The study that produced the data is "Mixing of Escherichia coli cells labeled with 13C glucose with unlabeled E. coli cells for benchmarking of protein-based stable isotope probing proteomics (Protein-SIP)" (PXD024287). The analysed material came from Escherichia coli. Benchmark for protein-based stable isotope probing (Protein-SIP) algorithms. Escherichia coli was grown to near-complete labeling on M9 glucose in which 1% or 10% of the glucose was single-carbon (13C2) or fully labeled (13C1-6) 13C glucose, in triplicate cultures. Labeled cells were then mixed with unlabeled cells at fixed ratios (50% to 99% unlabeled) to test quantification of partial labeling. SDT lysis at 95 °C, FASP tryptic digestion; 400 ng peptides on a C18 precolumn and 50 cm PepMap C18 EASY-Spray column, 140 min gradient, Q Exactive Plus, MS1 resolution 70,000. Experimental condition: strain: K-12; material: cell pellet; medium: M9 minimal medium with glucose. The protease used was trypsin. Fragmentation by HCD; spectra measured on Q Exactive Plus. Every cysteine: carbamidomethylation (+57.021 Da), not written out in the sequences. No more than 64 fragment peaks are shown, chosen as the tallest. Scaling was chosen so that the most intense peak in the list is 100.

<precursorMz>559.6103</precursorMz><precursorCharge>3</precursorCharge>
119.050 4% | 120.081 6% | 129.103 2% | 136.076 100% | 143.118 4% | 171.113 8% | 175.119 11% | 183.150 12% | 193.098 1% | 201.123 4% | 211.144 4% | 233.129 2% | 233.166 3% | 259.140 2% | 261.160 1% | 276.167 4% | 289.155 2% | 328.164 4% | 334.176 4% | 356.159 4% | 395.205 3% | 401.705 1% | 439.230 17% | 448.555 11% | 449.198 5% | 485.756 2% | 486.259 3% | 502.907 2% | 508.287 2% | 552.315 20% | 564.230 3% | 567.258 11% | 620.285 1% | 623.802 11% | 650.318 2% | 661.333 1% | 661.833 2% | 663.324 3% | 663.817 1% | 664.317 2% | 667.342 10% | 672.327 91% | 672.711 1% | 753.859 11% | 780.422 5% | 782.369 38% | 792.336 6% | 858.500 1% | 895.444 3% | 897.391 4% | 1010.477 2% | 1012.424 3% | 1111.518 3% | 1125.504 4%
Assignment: LGYPITDDLDIYTR plus a sodium ion in place of a proton (+21.982 Da), site not determined (confidence 90%)
Protein match: Outer membrane protein A (ompA, P0A911) | Location: 104-117
Explained peaks: 175.12 [y1] | 276.17 [y2] | 439.23 [y3] | 552.32 [y4] | 667.34 [y5] | 780.42 [y6] | 895.44 [y7] | 567.26 [y9^2] | 623.80 [y10^2] | 672.33 [y11^2] | 448.56 [y11^3] | 753.86 [y12^2] | 502.91 [y12^3] | 171.11 [b2] | 334.18 [b3] | 782.37 [b7] | 897.39 [b8] | 1010.48 [b9] | 1125.50 [b10] | 259.14 [y2-NH3] | 650.32 [y5-NH3] | 663.32 [y11-H2O^2] | 663.82 [y11-NH3^2] | 143.12 [a2] | 183.15 [internal-PI-CO] | 211.14 [internal-PI] | 449.20 [internal-PITD(na)] | 564.23 [internal-PITD(na)D] | 136.08 [imm(Y)] | 664.32 [y11-NH3^2 isotope]